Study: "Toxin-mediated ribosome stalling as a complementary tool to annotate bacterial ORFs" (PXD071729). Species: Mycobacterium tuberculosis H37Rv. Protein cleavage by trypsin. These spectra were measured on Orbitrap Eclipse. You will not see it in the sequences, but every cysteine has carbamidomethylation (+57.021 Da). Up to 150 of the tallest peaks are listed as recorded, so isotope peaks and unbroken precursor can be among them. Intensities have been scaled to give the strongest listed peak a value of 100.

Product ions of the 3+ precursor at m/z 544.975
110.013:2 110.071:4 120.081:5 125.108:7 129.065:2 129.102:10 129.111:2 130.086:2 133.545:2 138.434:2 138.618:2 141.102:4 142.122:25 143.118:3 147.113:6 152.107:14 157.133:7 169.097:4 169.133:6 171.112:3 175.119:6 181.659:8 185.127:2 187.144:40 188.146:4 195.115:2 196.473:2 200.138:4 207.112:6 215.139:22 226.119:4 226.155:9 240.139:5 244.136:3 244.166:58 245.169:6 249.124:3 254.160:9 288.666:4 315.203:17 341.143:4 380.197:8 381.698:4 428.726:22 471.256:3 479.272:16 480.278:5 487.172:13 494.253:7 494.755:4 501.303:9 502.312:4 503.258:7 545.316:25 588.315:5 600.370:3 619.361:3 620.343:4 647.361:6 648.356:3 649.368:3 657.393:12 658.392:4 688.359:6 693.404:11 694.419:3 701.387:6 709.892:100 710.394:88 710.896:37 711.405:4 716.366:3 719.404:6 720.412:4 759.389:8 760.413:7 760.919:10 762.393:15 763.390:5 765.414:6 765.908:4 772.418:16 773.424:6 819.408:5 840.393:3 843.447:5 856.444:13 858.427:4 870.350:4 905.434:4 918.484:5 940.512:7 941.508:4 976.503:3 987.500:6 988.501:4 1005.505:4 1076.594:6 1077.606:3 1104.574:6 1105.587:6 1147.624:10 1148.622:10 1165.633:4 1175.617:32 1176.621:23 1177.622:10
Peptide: LTPRPQPADGVSVAPK
Probability: 0.99
Lower-ranked matches: none
Theoretical neutral mass: 1631.8995 Da
Cleavages seen: 10 of 15
From protein: Methionyl-tRNA formyltransferase (fmt, P9WND3)
Position in protein: 189-204
Order not fixed by the main ion series: P3-Q6, P7-A8, S12-V13
Peak assignments:
y1-H2O: 129.102
y1-NH3: 130.086
int. PA-CO: 141.102
int. VA-CO: 143.118
y1: 147.113
int. PA: 169.097
int. VA: 171.112
a2: 187.144
a2 iso1: 188.146
b2: 215.139
int. PQ: 226.119
y2-H2O: 226.155
y2: 244.166
y2 iso1: 245.169
int. PR: 254.160
y3: 315.203
int. PADG: 341.143
int. PRPQ: 479.272
int. PRPQ iso1: 480.278
y5: 501.303
y6: 600.370
int. PRPQPA: 647.361
y7: 657.393
y7 iso1: 658.392
b6: 693.404
y14 2+: 709.892
y14 2+ iso1: 710.394
y14 2+ iso2: 710.896
y15 2+: 760.413
y15 2+ iso1: 760.919
y8: 772.418
y8 iso1: 773.424
y10: 940.512
y10 iso1: 941.508